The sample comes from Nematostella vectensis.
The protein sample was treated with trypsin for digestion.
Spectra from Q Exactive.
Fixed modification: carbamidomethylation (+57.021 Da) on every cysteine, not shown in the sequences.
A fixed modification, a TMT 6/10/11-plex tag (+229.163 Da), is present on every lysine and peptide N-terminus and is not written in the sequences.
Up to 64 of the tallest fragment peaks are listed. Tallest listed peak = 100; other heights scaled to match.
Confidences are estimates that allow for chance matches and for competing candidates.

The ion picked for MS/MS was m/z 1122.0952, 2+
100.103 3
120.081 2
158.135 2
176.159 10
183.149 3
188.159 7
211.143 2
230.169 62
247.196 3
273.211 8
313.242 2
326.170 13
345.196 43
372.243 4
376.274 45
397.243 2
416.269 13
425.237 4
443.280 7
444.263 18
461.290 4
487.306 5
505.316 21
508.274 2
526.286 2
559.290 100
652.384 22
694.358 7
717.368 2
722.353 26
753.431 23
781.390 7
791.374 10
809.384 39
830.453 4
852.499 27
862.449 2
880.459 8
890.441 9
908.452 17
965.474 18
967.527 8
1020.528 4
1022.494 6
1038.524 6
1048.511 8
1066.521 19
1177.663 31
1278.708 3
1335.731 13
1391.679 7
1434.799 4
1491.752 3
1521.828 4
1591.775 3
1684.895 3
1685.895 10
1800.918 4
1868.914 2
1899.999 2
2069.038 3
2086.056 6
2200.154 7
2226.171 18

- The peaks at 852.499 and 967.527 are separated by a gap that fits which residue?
  The distance between the peaks is 115.028, which fits the residue mass of aspartate (D), 115.027.

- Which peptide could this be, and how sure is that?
  1. DVDYSVGTPLDVTFEK - 0.99

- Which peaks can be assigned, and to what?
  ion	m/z
y1	376.27
y2	505.32
y3	652.38
y4	753.43
y5	852.50
y6	967.53
y8	1177.66
y9	1278.71
y10	1335.73
y11	1434.80
y12	1521.83
y13	1684.90
b1	345.20
b2	444.26
b3	559.29
b4	722.35
b5	809.38
b6	908.45
b7	965.47
b8	1066.52
b11	1391.68
y2-H2O	487.31
b5-H2O	791.37
b6-H2O	890.44
b8-H2O	1048.51
a2	416.27
a4	694.36
a5	781.39
a6	880.46
a8	1038.52
int(PL-CO)	183.15
int(PL)	211.14
int(PLD)	326.17
int(PLDV)	425.24
int(PLDVT)	526.29
F immonium	120.08
intact tag	230.17

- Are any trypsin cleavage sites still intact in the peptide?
  Zero missed sites.

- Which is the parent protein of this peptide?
  Calx-beta domain-containing protein (NEMVEDRAFT_v1g216895, A7SSS2), residues 27 to 42.

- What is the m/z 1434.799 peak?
  You are looking at y11 at m/z 1434.799, which corresponds to the last 11 residues (VGTPLDVTFEK), charge 1+.